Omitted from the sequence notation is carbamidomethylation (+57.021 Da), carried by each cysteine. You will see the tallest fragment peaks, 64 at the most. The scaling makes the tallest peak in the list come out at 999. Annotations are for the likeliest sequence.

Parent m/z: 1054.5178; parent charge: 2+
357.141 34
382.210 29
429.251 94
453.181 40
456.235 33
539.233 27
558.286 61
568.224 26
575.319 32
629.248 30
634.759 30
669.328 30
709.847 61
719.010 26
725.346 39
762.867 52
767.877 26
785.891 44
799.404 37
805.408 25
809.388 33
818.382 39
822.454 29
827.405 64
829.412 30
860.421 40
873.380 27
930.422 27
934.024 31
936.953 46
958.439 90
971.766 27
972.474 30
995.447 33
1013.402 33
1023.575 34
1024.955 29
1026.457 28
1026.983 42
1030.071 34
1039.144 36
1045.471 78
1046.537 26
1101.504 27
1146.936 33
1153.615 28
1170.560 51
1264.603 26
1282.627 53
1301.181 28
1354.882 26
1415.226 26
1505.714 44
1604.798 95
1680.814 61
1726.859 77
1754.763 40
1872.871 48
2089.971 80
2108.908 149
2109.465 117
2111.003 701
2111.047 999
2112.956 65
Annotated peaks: 429.251 [y5]; 558.286 [y6]; 709.847 [y13++]; 1505.714 [y14]; 1604.798 [y15]; 860.421 [y16++]; 827.405 [b8]; 958.439 [b9]; 1264.603 [y12-NH3]; 809.388 [b8-H2O]; 1872.871 [b18-H2O]; 936.953 [b18-H2O++]; 972.474 [b19-H2O++]; 799.404 [a8]
Possible peptides:
- AGLFDVSHMGQFFIEGPGAK: 0.90
PTMs: none
Monoisotopic mass: 2107.0197 Da
Mass error: +0.6 ppm
Matched intensity: 17%
Backbone bonds with an ion: 8 of 19
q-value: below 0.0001
Protein's organism: Chryseobacterium nematophagum
Measured neutral mass: 2107.021 Da
Residues whose order the peaks leave open: A1-F4, G10-I14, G16-K20

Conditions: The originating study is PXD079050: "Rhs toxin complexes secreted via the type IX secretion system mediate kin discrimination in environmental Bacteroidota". Organism: Chryseobacterium nematophagum. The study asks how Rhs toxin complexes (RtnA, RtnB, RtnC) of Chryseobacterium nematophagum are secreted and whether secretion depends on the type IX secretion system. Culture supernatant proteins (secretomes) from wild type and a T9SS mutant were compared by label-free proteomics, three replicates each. Sample details: material: culture supernatant (secreted proteins); time: overnight culture; extract: TCA precipitation. The digesting enzyme was trypsin. Measurements were performed with timsTOF HT as the instrument.